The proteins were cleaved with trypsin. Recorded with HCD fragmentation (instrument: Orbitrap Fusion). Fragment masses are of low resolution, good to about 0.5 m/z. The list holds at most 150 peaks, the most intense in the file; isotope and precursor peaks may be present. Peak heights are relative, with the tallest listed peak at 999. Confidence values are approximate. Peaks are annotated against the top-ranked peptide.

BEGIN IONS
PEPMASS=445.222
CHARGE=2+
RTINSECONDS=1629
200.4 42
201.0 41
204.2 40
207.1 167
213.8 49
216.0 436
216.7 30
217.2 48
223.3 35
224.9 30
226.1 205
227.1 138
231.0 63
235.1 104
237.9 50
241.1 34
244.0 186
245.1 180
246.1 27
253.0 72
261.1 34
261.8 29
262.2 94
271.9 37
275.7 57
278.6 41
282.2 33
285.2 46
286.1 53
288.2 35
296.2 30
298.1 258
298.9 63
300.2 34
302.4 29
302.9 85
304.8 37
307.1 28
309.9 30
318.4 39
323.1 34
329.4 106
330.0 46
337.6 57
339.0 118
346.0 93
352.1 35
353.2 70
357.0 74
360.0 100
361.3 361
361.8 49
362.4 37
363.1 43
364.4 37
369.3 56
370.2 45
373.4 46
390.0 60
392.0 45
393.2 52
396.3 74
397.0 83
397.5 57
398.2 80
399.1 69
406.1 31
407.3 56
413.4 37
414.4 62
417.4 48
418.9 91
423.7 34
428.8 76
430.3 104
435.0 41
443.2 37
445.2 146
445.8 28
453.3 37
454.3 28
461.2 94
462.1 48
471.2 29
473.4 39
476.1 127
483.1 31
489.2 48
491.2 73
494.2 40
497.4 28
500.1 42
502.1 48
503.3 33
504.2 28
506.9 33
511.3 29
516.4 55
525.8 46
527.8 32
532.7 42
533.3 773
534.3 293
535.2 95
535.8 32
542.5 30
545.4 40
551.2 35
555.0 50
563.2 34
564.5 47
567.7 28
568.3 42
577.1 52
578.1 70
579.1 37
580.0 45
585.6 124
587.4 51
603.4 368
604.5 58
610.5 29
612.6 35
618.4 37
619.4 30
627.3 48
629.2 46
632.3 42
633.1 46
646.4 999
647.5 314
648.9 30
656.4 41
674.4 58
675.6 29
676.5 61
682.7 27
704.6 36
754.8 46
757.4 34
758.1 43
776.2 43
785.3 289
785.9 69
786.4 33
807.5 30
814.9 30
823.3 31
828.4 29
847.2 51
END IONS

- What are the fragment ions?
  262.2 y2 +SR, 361.3 y3 +V, 533.3 y5 +GD, 646.4 y6 +L, 244.0 b2 +NE, 226.1 b2-H2O, 511.3 b5-H2O, 216.0 a2, 534.3 y5 M+1, 647.5 y6 M+1

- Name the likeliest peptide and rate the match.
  {"NELGDVSR": "highly likely, 95%"}

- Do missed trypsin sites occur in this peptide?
  No missed sites.